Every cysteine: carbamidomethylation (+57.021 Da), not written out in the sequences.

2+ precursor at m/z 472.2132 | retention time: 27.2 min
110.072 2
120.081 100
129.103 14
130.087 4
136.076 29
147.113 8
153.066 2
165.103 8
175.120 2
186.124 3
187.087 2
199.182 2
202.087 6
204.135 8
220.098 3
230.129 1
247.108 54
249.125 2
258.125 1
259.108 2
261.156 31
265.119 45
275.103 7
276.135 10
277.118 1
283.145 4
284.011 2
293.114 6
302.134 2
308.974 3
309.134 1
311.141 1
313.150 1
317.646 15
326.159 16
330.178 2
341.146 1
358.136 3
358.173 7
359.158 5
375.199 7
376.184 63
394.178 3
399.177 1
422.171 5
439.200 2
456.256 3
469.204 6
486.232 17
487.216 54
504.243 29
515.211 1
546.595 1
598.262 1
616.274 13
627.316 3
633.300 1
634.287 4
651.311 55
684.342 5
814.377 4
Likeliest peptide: EYFQN[Deamidated]GGK
Confidence in the match: 99%
Mods: deamidation on N5
Formula: C42H58N10O15
Intensity explained: 76%
Protein: S-adenosylmethionine sensor upstream of mTORC1 (SAMTOR, Q1RMZ1)
Residues: 105-112
Taxon: Homo sapiens
Observed mass: 942.412 Da
Stretches of unproven order: none
What each peak is:
* 120.081 = imm(F)
* 129.103 = y1-H2O
* 130.087 = y1-NH3
* 136.076 = imm(Y)
* 147.113 = y1
* 186.124 = y2-H2O
* 204.135 = y2
* 261.156 = y3
* 265.119 = a2
* 275.103 = b2-H2O
* 276.135 = int. FQ
* 283.145 = int. YF-CO
* 293.114 = b2
* 311.141 = int. YF
* 317.646 = y6-NH3^2
* 326.159 = y6^2
* 358.136 = int. QN[Deamidated]GG
* 358.173 = y4-H2O
* 359.158 = y4-NH3
* 376.184 = y4
* 399.177 = y7-NH3^2
* 422.171 = b3-H2O
* 439.200 = int. YFQ
* 487.216 = y5-NH3
* 504.243 = y5
* 634.287 = y6-NH3
* 651.311 = y6
* 814.377 = y7

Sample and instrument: Biological source: Homo sapiens. Proteins were proteolysed with trypsin. Ion dissociation was performed by HCD.